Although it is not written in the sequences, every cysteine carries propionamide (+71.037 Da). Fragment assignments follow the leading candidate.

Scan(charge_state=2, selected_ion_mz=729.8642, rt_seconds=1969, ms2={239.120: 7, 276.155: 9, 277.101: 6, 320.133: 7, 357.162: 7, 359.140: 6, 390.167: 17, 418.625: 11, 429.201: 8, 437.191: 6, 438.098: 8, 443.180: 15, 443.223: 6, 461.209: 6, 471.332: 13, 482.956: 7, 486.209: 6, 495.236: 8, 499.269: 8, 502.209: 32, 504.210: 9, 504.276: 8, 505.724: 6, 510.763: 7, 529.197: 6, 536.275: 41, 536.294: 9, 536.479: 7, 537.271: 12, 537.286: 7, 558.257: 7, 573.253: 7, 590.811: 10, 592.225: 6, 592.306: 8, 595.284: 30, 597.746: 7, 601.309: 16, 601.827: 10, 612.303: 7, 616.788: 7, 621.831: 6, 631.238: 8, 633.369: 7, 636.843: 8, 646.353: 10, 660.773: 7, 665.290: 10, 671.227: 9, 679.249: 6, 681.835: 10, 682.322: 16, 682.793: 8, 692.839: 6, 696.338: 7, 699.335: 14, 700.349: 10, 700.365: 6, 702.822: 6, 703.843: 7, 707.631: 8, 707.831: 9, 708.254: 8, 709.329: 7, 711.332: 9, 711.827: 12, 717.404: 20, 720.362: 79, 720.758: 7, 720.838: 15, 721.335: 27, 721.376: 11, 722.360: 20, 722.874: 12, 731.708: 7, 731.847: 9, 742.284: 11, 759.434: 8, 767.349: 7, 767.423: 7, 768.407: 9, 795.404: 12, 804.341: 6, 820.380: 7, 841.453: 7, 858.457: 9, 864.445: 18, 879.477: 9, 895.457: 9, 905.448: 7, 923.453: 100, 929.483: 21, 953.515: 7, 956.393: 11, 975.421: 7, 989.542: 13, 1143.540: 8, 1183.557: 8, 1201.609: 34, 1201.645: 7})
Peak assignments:
| m/z | ion |
|---|---|
| 276.155 | y2 |
| 536.275 | y4 |
| 864.445 | y7 |
| 595.284 | b5 |
| 682.322 | b6 |
| 795.404 | b7 |
| 923.453 | b8 |
| 510.763 | b9++ |
| 1183.557 | b10 |
| 665.290 | b6-NH3 |
| 905.448 | b8-H2O |
| 390.167 | int. PYE |
Peptide candidates:
1. RPPEDSIQPYEK	98%
Modified residues: none; Formula: C64H99N17O22; Monoisotopic mass: 1457.7151 Da; Mass error: -0.8 ppm; Protein match: UTP--glucose-1-phosphate uridylyltransferase (UGP2, Q16851); Termini: one end was not made by the enzyme; Residues whose order the peaks leave open: R1-D5, E11-K12

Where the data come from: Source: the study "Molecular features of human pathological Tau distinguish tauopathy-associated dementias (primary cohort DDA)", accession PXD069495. The biological source of the sample is Homo sapiens. Proteins were digested with trypsin. Instrument of acquisition: timsTOF Pro.